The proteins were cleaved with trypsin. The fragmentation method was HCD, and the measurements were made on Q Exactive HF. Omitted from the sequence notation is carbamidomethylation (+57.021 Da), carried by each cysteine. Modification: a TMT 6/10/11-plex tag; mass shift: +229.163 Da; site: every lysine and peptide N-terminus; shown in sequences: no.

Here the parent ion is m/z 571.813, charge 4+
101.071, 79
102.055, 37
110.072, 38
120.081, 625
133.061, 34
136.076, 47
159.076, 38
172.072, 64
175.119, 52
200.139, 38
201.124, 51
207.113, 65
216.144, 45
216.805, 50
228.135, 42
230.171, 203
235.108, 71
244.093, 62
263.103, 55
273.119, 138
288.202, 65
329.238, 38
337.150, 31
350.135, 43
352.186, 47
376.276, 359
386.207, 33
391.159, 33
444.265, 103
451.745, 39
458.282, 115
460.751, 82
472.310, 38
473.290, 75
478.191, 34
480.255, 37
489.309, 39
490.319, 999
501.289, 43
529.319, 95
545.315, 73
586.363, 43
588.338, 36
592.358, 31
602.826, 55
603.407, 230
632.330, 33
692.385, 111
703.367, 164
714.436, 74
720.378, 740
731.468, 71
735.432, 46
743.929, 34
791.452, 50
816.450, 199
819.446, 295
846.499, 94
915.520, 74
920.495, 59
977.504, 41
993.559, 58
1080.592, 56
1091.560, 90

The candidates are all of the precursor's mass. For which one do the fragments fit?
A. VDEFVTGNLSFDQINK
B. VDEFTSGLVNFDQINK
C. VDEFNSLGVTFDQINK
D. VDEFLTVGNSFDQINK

A fits best.

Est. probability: 0.99
Ion assignments:
- 101.071: imm Q
- 102.055: imm E
- 120.081: imm F
- 159.076: internal TG
- 172.072: internal GN
- 200.139: internal NL-CO
- 201.124: internal VT
- 207.113: internal SF-CO
- 228.135: internal NL
- 230.171: intact tag
- 235.108: internal SF
- 244.093: internal DQ
- 263.103: internal FD
- 273.119: internal TGN
- 329.238: b(1)
- 350.135: internal SFD
- 376.276: y(1)
- 386.207: internal TGNL
- 391.159: internal FDQ
- 444.265: b(2)
- 472.310: y(2)-H2O
- 473.290: y(2)-NH3
- 478.191: internal SFDQ
- 490.319: y(2)
- 545.315: a(3)
- 588.338: y(8)-H2O²⁺
- 603.407: y(3)
- 692.385: a(4)
- 714.436: y(4)-NH3
- 720.378: b(4)
- 731.468: y(4)
- 791.452: a(5)
- 819.446: b(5)
- 920.495: b(6)
- 993.559: y(6)
- 1080.592: y(7)
- 1091.560: b(8)